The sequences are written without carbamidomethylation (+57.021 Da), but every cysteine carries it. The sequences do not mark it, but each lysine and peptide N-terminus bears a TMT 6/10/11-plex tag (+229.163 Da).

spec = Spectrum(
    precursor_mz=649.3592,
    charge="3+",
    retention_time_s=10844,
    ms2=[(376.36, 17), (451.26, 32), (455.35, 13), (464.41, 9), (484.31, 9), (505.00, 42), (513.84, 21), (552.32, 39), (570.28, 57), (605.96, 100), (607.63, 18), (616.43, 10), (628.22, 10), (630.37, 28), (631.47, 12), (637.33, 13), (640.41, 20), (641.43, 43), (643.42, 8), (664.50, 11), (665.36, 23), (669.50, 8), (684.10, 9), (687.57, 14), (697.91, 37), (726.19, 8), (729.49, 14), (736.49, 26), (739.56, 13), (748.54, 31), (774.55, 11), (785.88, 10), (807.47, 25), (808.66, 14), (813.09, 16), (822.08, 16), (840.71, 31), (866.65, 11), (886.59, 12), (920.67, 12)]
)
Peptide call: VHSSLSSVLAALTM[+15.9949]ER - 99%
Modifications: oxidation on M14 | Monoisotopic mass: 1945.0506 Da | Explained intensity: 65% | Bonds covered: 10 of 15 | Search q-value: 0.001 | Organism: Homo sapiens | Precursor neutral mass: 1945.056 Da | Order taken from the database: V1-S4, L5-S7
Annotated peaks: 605.96 is b10++, 570.28 is b9++, 641.43 is b11++, 505.00 is b8-H2O++, 552.32 is y4+, 451.26 is y3+, 748.54 is b13++, 736.49 is y6+, 807.47 is y7+, 665.36 is y5+, 513.84 is b8++, 640.41 is b4+, 813.09 is b14-H2O++, 822.08 is b14++, 808.66 is y7+ 13C, 739.56 is b13-H2O++, 886.59 is b15++, 920.67 is y8+, 464.41 is b7++, 643.42 is prec-H2O+++

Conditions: Derived from Homo sapiens. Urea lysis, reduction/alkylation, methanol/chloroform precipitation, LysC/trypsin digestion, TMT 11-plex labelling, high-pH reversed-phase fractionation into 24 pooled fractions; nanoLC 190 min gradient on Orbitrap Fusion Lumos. Recorded for this sample: run type: fraction series; strain: Jurkat; material: cells; health: T-cell acute lymphoblastic leukemia cell line; time: 4 hours; tmt channels: vehicle (DMSO) x3, ALV1 1 µM, ALV2 1 µM; fraction: 16. Digestion: trypsin. The instrument was Orbitrap Fusion Lumos, and the fragmentation method was CID. The fragment scans are low resolution (about ±0.5 m/z).